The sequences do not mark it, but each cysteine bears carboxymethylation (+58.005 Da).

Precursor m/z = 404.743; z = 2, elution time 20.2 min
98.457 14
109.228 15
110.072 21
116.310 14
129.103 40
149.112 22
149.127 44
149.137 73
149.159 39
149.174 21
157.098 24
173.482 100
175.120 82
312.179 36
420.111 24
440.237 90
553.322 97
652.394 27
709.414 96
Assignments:
175.120	y1 +R
312.179	y2 +H
440.237	y3 +Q
553.322	y4 +I
652.394	y5 +V
709.414	y6 +G
157.098	b2 +VG
129.103	a2
110.072	immonium H
Best candidate: VGVIQHR [99%]
Modifications: none; Chemical formula: C35H61N13O9; Theoretical neutral mass: 807.4715 Da; Share of listed intensity explained: 58%; Measured neutral mass: 807.471 Da; Stretches of unproven order: none

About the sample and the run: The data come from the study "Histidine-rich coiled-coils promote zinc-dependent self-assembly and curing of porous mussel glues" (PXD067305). The sample analysed here came from Mytilus edulis. Proteins were digested with trypsin. The peptides were measured on Orbitrap Fusion.